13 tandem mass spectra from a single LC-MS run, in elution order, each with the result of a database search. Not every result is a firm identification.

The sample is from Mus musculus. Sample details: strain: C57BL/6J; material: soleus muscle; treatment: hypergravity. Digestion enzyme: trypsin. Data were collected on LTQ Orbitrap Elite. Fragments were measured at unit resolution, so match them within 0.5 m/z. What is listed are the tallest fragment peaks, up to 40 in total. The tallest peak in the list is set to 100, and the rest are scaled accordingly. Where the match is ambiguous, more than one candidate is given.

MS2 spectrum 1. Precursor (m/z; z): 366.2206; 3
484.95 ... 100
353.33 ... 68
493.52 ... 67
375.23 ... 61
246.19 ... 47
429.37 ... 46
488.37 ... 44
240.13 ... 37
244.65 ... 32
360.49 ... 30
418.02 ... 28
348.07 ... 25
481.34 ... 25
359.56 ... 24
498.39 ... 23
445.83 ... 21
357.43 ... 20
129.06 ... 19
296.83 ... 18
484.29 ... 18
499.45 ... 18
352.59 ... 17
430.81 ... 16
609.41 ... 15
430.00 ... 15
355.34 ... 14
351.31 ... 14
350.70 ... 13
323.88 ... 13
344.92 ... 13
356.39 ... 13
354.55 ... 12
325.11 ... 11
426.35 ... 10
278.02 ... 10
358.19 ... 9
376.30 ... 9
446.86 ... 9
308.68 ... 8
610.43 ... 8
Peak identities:
m/z 246.19: y2
m/z 375.23: y3
m/z 488.37: y4
m/z 244.65: y4^2+
m/z 429.37: y7^2+
m/z 484.95: y8^2+
m/z 240.13: b2
m/z 353.33: b3
m/z 481.34: b4
m/z 609.41: b5
m/z 426.35: b7^2+
m/z 360.49: parent-H2O^3+
m/z 376.30: y3 isotope
Interpretation: KQ[-17.0265]IQKLEAR
Assignment confidence: outside chance, 35%
Close rivals: KQ[-17.0265]LQKLEAR, outside chance, 35%; other, outside chance, 30%
Mass alone cannot separate the I and L versions.

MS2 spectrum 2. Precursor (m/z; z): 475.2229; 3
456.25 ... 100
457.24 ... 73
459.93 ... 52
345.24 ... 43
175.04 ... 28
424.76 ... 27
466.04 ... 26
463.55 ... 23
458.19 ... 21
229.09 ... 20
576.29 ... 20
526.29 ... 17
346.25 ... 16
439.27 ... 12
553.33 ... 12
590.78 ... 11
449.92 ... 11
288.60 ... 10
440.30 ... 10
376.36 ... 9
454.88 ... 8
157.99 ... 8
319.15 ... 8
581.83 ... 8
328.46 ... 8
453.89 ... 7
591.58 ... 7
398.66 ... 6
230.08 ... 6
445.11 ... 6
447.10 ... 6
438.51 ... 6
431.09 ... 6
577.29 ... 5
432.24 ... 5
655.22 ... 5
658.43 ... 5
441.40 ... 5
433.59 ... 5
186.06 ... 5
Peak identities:
m/z 175.04: y1
m/z 319.15: y3
m/z 576.29: y5
m/z 288.60: y5^2+
m/z 449.92: y8^2+
m/z 526.29: b4
m/z 376.36: b6^2+
m/z 424.76: b7^2+
m/z 553.33: b9^2+
m/z 581.83: b10^2+
m/z 157.99: y1-NH3
m/z 655.22: y6-H2O
m/z 577.29: y5 isotope
Interpretation: HFIQPQN[-17.0265]PC[+57.0215]GSR
Assignment confidence: favoured, 65%
Close rivals: HFIQPQ[-17.0265]NPC[+57.0215]GSR, outside chance, 10%; other, outside chance, 25%
The peaks do not settle the modification site.

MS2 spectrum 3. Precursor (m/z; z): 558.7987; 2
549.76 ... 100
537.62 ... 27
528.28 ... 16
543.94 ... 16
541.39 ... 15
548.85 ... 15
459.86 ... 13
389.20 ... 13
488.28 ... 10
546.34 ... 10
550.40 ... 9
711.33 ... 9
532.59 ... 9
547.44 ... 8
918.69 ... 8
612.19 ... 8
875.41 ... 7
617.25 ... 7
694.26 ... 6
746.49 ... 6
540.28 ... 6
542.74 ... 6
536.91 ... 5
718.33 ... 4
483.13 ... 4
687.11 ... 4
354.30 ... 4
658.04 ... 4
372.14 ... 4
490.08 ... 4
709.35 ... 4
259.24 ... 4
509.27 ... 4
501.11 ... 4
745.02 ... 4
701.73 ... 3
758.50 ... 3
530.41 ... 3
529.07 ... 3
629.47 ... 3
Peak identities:
m/z 389.20: y3
m/z 488.28: y4
m/z 617.25: y5
m/z 746.49: y6
m/z 629.47: b5
m/z 372.14: y3-NH3
m/z 549.76: parent-H2O^2+
Interpretation: [+57.0215]-IISEEVQNK
Assignment confidence: favoured, 70%
Close rivals: other, outside chance, 30%

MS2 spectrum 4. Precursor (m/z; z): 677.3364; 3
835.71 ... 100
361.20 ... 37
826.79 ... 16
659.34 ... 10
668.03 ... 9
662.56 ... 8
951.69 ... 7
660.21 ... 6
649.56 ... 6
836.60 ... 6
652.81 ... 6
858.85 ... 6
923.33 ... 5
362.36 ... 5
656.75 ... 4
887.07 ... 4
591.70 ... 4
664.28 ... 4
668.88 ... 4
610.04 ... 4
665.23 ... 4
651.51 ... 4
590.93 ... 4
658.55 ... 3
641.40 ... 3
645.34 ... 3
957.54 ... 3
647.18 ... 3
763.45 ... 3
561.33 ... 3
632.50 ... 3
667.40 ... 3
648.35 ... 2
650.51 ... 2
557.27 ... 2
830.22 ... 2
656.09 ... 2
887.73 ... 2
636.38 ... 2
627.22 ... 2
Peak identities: nothing assigned
Interpretation: unknown

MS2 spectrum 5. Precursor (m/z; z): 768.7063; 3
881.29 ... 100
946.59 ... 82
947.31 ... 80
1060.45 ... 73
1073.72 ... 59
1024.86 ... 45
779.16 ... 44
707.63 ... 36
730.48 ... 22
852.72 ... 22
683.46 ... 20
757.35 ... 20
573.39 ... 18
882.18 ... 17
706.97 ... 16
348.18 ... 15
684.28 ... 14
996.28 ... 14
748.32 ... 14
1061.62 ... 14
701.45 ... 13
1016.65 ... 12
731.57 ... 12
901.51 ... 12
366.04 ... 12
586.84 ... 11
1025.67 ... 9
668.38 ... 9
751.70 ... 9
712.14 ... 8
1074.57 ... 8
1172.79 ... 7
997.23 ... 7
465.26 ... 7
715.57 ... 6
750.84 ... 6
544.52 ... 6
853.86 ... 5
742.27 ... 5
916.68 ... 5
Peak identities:
m/z 730.48: y7
m/z 916.68: y9
m/z 573.39: y12^2+
m/z 779.16: y16^2+
m/z 852.72: y17^2+
m/z 881.29: y18^2+
m/z 946.59: y19^2+
m/z 996.28: y20^2+
m/z 1024.86: y21^2+
m/z 683.46: y21^3+
m/z 1060.45: y22^2+
m/z 748.32: b8
m/z 901.51: b10-NH3
m/z 731.57: y7 isotope
Interpretation: GQAGVMGFP[+15.9949]GP[+15.9949]KGTAGEP[+15.9949]GKAGER
Assignment confidence: outside chance, 35%
Close rivals: other, favoured, 65%

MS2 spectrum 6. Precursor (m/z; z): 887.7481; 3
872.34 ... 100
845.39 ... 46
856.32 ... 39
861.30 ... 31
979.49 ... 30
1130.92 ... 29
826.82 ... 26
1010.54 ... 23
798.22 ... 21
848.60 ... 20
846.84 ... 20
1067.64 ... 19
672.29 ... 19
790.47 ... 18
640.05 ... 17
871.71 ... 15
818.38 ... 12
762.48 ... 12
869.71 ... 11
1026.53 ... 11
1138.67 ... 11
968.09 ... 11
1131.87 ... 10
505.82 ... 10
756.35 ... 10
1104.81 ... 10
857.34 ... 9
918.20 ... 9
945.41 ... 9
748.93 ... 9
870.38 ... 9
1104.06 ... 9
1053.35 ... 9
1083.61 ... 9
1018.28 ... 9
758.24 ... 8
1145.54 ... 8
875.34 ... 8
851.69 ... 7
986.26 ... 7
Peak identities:
m/z 672.29: y7
m/z 1010.54: y11
m/z 505.82: y11^2+
m/z 1067.64: y12
m/z 1138.67: y13
m/z 918.20: y21^2+
m/z 1018.28: y23^2+
m/z 845.39: y28^3+
m/z 756.35: b8
m/z 762.48: b17^2+
m/z 798.22: b18^2+
m/z 826.82: b19^2+
m/z 875.34: b20^2+
m/z 1053.35: b24^2+
m/z 1145.54: b26^2+
m/z 986.26: b23-H2O^2+
Interpretation: GAP[+15.9949]GDRGEAGPP[+15.9949]GPAGFAGPP[+15.9949]GADGQPGAK
Assignment confidence: outside chance, 30%
Close rivals: other, favoured, 70%

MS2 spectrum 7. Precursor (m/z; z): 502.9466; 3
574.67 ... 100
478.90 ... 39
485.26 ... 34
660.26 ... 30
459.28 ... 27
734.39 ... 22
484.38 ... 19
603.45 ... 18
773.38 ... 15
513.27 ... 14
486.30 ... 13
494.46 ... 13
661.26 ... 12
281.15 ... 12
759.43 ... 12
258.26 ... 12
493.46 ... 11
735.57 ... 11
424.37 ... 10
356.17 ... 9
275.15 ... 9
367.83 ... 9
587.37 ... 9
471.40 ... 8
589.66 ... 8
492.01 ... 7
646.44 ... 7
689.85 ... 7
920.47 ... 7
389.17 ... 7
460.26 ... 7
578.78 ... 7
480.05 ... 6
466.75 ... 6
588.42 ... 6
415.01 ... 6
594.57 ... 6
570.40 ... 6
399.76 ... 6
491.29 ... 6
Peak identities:
m/z 459.28: y4
m/z 587.37: y5
m/z 734.39: y6
m/z 367.83: y6^2+
m/z 424.37: y7^2+
m/z 513.27: b4
m/z 660.26: b5
m/z 773.38: b6
m/z 920.47: b7
m/z 570.40: y5-NH3
m/z 485.26: a4
m/z 460.26: y4 isotope
m/z 661.26: b5 isotope
m/z 735.57: y6 isotope
Interpretation: [+57.0215]-RAPMFIFKPQSK
Assignment confidence: outside chance, 25%
Close rivals: RAPM[+57.0215]FIFKPQSK, outside chance, 10%; other, favoured, 65%
The peaks do not settle the modification site.

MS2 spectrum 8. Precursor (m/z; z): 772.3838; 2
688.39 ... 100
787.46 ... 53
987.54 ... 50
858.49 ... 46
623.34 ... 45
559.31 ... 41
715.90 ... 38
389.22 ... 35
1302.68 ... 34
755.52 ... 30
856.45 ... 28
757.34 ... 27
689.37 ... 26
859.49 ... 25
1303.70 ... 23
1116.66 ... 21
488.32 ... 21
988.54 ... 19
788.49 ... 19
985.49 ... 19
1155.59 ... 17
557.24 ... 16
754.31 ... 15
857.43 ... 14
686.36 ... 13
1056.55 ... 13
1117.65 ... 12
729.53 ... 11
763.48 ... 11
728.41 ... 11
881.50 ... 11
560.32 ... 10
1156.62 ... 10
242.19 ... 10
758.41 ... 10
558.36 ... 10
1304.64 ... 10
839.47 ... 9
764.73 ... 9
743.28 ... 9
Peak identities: nothing assigned
Interpretation: unassigned

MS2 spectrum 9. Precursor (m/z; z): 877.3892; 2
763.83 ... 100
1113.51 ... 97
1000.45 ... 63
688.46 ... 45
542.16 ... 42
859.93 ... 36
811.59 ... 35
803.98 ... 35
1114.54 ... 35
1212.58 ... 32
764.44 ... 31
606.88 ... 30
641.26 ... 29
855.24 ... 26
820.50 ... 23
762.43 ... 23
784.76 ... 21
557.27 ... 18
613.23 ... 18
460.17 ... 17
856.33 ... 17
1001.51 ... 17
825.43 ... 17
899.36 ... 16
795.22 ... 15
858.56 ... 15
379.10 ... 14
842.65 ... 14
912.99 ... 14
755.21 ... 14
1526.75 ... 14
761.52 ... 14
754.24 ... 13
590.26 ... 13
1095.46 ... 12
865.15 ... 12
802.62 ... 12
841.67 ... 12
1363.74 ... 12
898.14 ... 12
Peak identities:
m/z 590.26: y5
m/z 762.43: y7
m/z 899.36: y8
m/z 1000.45: y9
m/z 1113.51: y10
m/z 557.27: y10^2+
m/z 1212.58: y11
m/z 606.88: y11^2+
m/z 688.46: y12^2+
m/z 1526.75: y13
m/z 763.83: y13^2+
m/z 820.50: y14^2+
m/z 379.10: b3
m/z 542.16: b4
m/z 641.26: b5
m/z 754.24: b6
m/z 855.24: b7
m/z 1363.74: b12
m/z 803.98: b14^2+
m/z 1095.46: y10-H2O
m/z 811.59: y14-H2O^2+
m/z 613.23: a5
m/z 856.33: b7 isotope
m/z 1001.51: y9 isotope
m/z 1114.54: y10 isotope
Interpretation: NIC[+47.9847]YVITHGDAKDQE
Assignment confidence: probable, 90%
PTMs: trioxidation on C3 | Residues the ladder does not order: G9-D10, A11-K12, D13-Q14

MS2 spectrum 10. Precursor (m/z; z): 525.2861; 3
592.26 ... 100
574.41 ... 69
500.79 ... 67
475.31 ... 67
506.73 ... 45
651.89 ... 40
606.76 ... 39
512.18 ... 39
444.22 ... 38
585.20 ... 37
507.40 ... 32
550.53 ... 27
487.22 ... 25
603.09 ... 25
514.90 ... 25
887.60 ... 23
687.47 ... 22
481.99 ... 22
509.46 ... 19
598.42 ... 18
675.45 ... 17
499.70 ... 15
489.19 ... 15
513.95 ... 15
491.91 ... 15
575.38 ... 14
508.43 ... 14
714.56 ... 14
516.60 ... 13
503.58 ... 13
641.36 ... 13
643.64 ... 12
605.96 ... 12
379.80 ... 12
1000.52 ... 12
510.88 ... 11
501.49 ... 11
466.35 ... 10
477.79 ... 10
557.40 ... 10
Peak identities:
m/z 475.31: y4
m/z 574.41: y5
m/z 687.47: y6
m/z 466.35: y8^2+
m/z 379.80: b6^2+
m/z 444.22: b7^2+
m/z 1000.52: b8
m/z 500.79: b8^2+
m/z 550.53: b9^2+
m/z 714.56: b12^2+
m/z 557.40: y5-NH3
m/z 491.91: b8-H2O^2+
m/z 641.36: b11-H2O^2+
m/z 575.38: y5 isotope
Interpretation: SK[+57.0215]QLEDELVSLQK
Assignment confidence: outside chance, 35%
Close rivals: [+57.0215]-SKQLEDELVSLQK, outside chance, 25%; SKQLE[+57.0215]DELVSLQK, outside chance, 10%; other, outside chance, 30%
The peaks do not settle the modification site.

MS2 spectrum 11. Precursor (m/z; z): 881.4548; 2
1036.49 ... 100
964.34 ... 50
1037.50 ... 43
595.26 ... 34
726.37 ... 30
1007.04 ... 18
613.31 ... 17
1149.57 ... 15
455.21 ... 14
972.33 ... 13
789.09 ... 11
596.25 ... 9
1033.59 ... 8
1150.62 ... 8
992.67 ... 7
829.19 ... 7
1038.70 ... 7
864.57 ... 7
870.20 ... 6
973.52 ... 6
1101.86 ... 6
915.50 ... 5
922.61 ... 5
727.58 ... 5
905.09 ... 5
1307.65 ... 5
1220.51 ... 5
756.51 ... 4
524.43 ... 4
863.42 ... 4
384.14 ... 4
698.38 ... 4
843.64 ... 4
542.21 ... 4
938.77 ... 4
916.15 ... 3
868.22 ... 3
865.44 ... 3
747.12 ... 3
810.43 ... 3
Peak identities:
m/z 810.43: y7
m/z 1036.49: y9
m/z 1149.57: y10
m/z 1220.51: y11
m/z 1307.65: y12
m/z 384.14: b3
m/z 455.21: b4
m/z 542.21: b5
m/z 613.31: b6
m/z 726.37: b7
m/z 595.26: b6-H2O
m/z 698.38: a7
m/z 1037.50: y9 isotope
m/z 1150.62: y10 isotope
Interpretation: [+57.0215]-VLNASAIPEGQYIDSK
Assignment confidence: uncertain, 40%
Close rivals: other, uncertain, 60%

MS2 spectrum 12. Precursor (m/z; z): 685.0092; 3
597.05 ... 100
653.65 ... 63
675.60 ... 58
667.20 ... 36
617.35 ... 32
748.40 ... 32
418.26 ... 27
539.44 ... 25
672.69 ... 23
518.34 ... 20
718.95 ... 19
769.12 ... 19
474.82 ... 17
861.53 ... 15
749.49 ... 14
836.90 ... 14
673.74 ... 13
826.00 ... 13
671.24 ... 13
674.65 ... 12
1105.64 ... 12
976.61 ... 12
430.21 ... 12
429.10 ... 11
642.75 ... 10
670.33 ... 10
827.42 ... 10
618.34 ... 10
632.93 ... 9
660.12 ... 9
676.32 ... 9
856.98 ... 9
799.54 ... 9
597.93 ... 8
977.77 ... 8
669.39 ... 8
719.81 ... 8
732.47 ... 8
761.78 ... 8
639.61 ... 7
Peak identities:
m/z 518.34: y4
m/z 617.35: y5
m/z 748.40: y6
m/z 861.53: y7
m/z 976.61: y8
m/z 1105.64: y9
m/z 418.26: b6^2+
m/z 474.82: b7^2+
m/z 539.44: b8^2+
m/z 597.05: b9^2+
m/z 653.65: b10^2+
m/z 718.95: b11^2+
m/z 826.00: b13^2+
m/z 618.34: y5 isotope
m/z 749.49: y6 isotope
m/z 977.77: y8 isotope
Interpretation: [+57.0215]-HRLQNEIEDLMVDVER
Assignment confidence: outside chance, 30%
Close rivals: H[+57.0215]RLQNEIEDLMVDVER, outside chance, 25%; HRLQNE[+57.0215]IEDLMVDVER, outside chance, 15%; other, outside chance, 30%
The peaks do not settle the modification site.

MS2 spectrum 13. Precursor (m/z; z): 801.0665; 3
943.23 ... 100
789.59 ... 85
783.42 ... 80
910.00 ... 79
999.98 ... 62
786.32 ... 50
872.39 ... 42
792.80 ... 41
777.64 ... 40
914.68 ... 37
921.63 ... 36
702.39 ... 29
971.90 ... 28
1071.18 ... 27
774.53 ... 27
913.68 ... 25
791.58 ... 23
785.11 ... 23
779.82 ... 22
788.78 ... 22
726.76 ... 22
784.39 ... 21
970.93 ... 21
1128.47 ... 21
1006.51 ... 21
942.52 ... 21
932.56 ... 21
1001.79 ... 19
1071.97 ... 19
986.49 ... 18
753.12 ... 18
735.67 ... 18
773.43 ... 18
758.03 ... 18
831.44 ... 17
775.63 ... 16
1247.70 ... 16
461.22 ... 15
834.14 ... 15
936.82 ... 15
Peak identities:
m/z 461.22: y5
m/z 702.39: y7
m/z 831.44: y8
m/z 932.56: y9
m/z 1247.70: y12
m/z 735.67: b12^2+
m/z 786.32: b13^2+
m/z 914.68: b15^2+
m/z 970.93: b16^2+
m/z 1006.51: b17^2+
m/z 1071.18: b18^2+
m/z 1128.47: b20^2+
Interpretation: [+57.0215]-ENKNLQQEISDLTEQIAEGGK
Assignment confidence: uncertain, 40%
Close rivals: ENK[+57.0215]NLQQEISDLTEQIAEGGK, outside chance, 20%; E[+57.0215]NKNLQQEISDLTEQIAEGGK, outside chance, 10%; other, outside chance, 30%
The peaks do not settle the modification site.